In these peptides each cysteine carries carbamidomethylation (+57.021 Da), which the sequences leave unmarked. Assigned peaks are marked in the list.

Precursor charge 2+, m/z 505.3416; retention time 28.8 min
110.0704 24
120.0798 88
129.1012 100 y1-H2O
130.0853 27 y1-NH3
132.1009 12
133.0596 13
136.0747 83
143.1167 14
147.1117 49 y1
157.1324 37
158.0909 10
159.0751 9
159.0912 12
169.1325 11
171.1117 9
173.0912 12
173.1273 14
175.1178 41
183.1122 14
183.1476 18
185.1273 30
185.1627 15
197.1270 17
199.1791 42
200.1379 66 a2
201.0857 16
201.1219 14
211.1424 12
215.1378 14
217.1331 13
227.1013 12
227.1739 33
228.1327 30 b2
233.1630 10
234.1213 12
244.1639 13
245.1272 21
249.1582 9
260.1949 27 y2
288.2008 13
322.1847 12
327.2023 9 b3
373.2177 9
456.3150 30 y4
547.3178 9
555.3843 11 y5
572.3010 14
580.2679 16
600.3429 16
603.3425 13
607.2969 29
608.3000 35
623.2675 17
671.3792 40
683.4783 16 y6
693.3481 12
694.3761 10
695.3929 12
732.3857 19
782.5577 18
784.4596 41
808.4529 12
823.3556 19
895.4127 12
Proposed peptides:
1. NLVKVPVLK (prob. 99%)
Mods: none
Formula: C48H88N12O11
Intensity explained: 25%
Cleavages seen: 6 of 8
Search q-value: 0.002
Observed mass: 1008.669 Da
Residues whose order the peaks leave open: N1-L2, P6-V7

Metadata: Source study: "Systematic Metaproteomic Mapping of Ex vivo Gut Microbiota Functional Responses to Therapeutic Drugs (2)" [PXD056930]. Recorded for this sample: organism: human gut metagenome; material: feces (ex vivo cultured gut microbiota). Digested with trypsin. How were the spectra acquired? On Orbitrap Exploris 480, using HCD.